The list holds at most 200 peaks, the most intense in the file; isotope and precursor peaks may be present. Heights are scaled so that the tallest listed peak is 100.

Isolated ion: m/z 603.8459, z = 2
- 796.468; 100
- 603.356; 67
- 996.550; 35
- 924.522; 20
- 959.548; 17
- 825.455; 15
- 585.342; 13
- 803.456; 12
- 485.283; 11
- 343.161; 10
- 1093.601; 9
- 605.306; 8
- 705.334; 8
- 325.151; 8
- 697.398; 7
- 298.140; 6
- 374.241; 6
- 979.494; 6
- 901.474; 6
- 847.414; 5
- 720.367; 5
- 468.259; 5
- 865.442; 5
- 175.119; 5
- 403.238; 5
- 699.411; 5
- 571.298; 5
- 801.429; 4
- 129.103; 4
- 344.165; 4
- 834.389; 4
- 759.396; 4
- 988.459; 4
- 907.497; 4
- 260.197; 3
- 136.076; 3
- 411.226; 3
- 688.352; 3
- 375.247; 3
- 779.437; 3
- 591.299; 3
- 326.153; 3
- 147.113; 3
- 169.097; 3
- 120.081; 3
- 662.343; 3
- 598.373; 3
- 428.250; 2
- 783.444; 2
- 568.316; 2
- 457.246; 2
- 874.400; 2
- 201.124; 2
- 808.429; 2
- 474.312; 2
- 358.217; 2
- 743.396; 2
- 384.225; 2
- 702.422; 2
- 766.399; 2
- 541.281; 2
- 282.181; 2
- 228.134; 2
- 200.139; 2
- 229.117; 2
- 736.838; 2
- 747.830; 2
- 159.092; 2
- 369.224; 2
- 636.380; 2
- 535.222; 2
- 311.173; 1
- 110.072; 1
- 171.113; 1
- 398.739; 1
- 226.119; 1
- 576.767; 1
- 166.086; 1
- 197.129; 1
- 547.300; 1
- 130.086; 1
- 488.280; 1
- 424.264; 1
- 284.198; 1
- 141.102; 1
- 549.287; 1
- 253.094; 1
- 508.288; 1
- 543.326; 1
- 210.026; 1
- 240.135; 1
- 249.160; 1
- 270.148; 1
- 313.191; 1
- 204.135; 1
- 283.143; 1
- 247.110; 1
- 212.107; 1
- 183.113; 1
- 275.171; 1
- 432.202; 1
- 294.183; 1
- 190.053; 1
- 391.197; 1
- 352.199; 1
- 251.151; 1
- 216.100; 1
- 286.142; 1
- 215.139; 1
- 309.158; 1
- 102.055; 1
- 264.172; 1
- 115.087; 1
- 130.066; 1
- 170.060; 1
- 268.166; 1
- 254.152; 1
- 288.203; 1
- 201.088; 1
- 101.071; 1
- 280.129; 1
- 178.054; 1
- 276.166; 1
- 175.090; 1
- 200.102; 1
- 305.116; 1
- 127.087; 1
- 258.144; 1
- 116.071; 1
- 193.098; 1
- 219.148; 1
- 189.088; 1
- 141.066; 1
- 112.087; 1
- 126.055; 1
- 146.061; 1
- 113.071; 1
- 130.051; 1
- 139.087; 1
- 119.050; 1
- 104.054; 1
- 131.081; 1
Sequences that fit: {"LPAEPTIPNVR": "very high"}
Chemical formula: C54H91N15O16
Theoretical neutral mass: 1205.6768 Da
Precursor error: +0.4 ppm
Matched intensity: 36%
Cleavages seen: 8 of 10
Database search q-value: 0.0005
Protein match: Glycylpeptide N-tetradecanoyltransferase (PPAR00522_LOCUS17394, A0A7S0VEK5)
Order not fixed by the main ion series: P8-V10
What each peak is:
| m/z | ion |
|---|---|
| 796.468 | y7 |
| 996.550 | y9 |
| 485.283 | y4 |
| 1093.601 | y10 |
| 298.140 | PAE internal |
| 468.259 | y4-NH3 |
| 175.119 | y1 |
| 699.411 | y6 |
| 907.497 | y8-H2O |
| 411.226 | b4 |
| 779.437 | y7-NH3 |
| 169.097 | PA internal |
| 598.373 | y5 |
| 282.181 | b3 |
| 311.173 | PNV internal |
| 398.739 | y7++ |
| 197.129 | TI-H2O internal |
| 547.300 | y10++ |
| 141.102 | PA-CO internal |
| 215.139 | TI internal |
| 102.055 | Imm-E |
| 264.172 | b3-H2O |
| 201.088 | AE internal |
| 280.129 | PAE-H2O internal |
| 112.087 | Imm-R-NH3 |

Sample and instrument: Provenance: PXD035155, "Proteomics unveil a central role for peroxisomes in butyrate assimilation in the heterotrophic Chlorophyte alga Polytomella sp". Sample from Polytomella sp. SAG 198.80. The peptides result from digestion with trypsin. The measurements were made on Q Exactive HF.